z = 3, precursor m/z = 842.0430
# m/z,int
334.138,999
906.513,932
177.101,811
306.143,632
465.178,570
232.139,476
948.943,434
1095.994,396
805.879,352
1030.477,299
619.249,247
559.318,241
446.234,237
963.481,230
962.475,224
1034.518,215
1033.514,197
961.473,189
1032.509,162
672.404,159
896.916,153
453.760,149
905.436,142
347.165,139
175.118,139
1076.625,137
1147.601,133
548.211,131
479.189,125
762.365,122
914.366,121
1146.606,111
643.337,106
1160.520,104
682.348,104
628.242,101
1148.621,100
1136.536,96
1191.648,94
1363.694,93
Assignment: (cam)-FEMYSQASC(cam)GDDGLPHLIVDGR
Est. probability: 0.85
Next best: something unlisted (prob. 0.15)
Mods: carbamidomethylation on the N-terminus and carbamidomethylation on C9 | Error: -3.4 ppm | Explained intensity: 78% | Bond coverage: 17 of 21 | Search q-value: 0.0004 | Measured neutral mass: 2523.107 Da
Peak identities: y1+ = 175.118, y2+ = 232.139, y3+ = 347.165, y4+ = 446.234, y5+ = 559.318, y6+ = 672.404, y8+ = 906.513, y8++ = 453.760, y10+ = 1076.625, y11+ = 1191.648, y13+ = 1363.694, y13++ = 682.348, y14++ = 762.365, y15++ = 805.879, y17++ = 905.436, y18++ = 948.943, y19++ = 1030.477, y20++ = 1095.994, y21++ = 1160.520, b2+ = 334.138, b3+ = 465.178, b4+ = 628.242, b7+ = 914.366, y17-NH3++ = 896.916, a1+ = 177.101, a2+ = 306.143

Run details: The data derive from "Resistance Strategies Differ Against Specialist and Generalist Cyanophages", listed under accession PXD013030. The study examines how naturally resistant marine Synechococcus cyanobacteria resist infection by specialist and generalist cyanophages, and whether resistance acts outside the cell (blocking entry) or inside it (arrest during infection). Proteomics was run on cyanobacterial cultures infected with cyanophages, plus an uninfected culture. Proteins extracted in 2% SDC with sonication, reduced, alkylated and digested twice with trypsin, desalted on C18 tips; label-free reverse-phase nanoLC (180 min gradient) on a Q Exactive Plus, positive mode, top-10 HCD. Protease used: trypsin. How were the ions fragmented? By HCD.